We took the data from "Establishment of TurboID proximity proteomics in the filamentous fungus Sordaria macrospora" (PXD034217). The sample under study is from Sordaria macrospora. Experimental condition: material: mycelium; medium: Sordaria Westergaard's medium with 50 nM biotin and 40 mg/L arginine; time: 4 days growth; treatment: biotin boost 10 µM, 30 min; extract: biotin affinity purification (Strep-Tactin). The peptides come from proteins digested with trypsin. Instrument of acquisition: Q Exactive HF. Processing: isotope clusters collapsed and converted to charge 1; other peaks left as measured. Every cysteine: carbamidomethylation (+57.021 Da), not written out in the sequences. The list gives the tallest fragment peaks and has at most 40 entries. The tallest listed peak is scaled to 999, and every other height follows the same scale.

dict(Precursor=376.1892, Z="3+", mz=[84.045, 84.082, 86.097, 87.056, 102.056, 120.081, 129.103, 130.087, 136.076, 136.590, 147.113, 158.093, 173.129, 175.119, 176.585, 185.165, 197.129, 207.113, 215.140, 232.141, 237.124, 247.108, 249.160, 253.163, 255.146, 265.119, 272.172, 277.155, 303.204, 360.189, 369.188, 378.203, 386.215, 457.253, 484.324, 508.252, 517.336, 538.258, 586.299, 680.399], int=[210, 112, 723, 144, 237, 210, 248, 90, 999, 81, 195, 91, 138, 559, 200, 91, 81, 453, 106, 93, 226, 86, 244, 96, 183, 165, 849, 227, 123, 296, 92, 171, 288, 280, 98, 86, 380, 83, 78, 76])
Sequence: LYTYEANPR
Confidence in the match: firm, 99%
Modified residues: none
Chemical formula: C51H75N13O16
Monoisotopic mass: 1125.5455 Da
Bond coverage: 7 of 8
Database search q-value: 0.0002
Protein match: Uncharacterized protein (SMACR_02671, A0A8S9A356)
Protein positions: 6-14
Taxon: Sordaria macrospora
Residues the ladder does not order: L1-Y2
Fragment assignments: 175.119 y1 | 272.172 y2 | 136.590 y2++ | 386.215 y3 | 457.253 y4 | 586.299 y5 | 277.155 b2 | 378.203 b3 | 158.093 y1-NH3 | 255.146 y2-NH3 | 369.188 y3-NH3 | 360.189 b3-H2O | 249.160 a2 | 237.124 int YT-CO | 247.108 int YT-H2O | 265.119 int YT | 84.045 immonium E-H2O | 86.097 immonium L/I | 87.056 immonium N | 102.056 immonium E | 136.076 immonium Y